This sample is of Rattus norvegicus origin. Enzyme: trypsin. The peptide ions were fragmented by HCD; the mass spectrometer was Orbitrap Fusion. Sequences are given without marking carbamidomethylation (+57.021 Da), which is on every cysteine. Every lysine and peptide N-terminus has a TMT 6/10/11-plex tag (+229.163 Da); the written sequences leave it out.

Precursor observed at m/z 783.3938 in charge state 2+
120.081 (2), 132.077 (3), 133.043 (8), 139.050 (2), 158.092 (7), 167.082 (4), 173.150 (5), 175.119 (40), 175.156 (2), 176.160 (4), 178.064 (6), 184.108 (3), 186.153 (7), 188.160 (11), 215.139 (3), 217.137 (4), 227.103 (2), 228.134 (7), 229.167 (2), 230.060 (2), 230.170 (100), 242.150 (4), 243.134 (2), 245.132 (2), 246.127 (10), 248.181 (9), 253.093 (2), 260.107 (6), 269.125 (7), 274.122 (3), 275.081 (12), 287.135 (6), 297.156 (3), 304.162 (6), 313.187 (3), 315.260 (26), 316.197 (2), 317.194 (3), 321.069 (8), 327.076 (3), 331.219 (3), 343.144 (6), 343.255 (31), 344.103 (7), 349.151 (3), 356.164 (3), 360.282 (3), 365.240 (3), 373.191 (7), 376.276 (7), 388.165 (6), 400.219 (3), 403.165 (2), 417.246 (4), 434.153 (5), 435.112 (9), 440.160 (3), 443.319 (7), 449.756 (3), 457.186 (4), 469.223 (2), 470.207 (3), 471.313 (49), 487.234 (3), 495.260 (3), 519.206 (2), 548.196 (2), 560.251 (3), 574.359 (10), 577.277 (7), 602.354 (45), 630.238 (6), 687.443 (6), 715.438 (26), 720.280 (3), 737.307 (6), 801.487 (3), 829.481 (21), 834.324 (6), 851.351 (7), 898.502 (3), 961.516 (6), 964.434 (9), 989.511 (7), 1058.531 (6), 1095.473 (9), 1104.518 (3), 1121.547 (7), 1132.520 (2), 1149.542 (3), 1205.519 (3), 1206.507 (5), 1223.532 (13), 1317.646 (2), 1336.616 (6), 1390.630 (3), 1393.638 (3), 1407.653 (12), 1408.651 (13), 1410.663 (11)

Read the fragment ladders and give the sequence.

For precursor m/z 783.3938 and charge 2+: neutral mass 1564.773 Da.

y series read C-terminus first; origin at water plus a proton (19.018):
y1 175.119: +156.101 = R
y2 304.162: +129.043 = E
y3 417.246: +113.084 = L/I
y4 577.277: +160.031 = C(+57.02)
y5 737.307: +160.030 = C(+57.02)
y6 851.351: +114.044 = N
y7 964.434: +113.083 = L/I
y8 1095.473: +131.039 = M
y9 1223.532: +128.059 = Q
Gap between the last y ion and the whole peptide (MH+): 342.25 = L/I with the terminal +229.16

Start at 1.007 (a proton) and follow the b series from the N-terminus:
b1 343.255: +342.248 = L/I with the terminal +229.16
b2 471.313: +128.058 = Q
b3 602.354: +131.041 = M
b4 715.438: +113.084 = L/I
b5 829.481: +114.043 = N
b6 989.511: +160.030 = C(+57.02)
b7 1149.542: +160.031 = C(+57.02)
Step from the last b ion to MH+ less water: 398.23 = a gap (residues unknown)

So the match is LQMLNCCIER, and its mass works out to 1564.773 Da. The masses do not tell L from I, so that choice is not read from the ladders.

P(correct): 99%
Fragment annotation:
m/z 133.043: imm. C(cam)
m/z 158.092: y1-NH3
m/z 175.119: y1
m/z 215.139: int(IE-CO)
m/z 217.137: int(ML-CO)
m/z 228.134: int(LN)
m/z 230.170: intact tag
m/z 243.134: int(IE)
m/z 245.132: int(ML)
m/z 246.127: int(CI-CO)
m/z 260.107: int(QM)
m/z 274.122: int(CI)
m/z 275.081: int(NC)
m/z 287.135: y2-NH3
m/z 304.162: y2
m/z 315.260: a1
m/z 321.069: int(CC)
m/z 343.255: b1
m/z 373.191: int(QML)
m/z 388.165: int(LNC)
m/z 400.219: y3-NH3
m/z 403.165: int(CIE)
m/z 417.246: y3
m/z 434.153: int(CCI)
m/z 435.112: int(NCC)
m/z 443.319: a2
m/z 471.313: b2
m/z 487.234: int(QMLN)
m/z 519.206: int(MLNC)
m/z 548.196: int(LNCC)
m/z 560.251: y4-NH3
m/z 574.359: a3
m/z 577.277: y4
m/z 602.354: b3
m/z 687.443: a4
m/z 715.438: b4
m/z 720.280: y5-NH3
m/z 737.307: y5
m/z 801.487: a5
m/z 829.481: b5
m/z 834.324: y6-NH3
m/z 851.351: y6
m/z 961.516: a6
m/z 964.434: y7
m/z 989.511: b6
m/z 1095.473: y8
m/z 1121.547: a7
m/z 1132.520: b7-NH3
m/z 1149.542: b7
m/z 1205.519: y9-H2O
m/z 1206.507: y9-NH3
m/z 1223.532: y9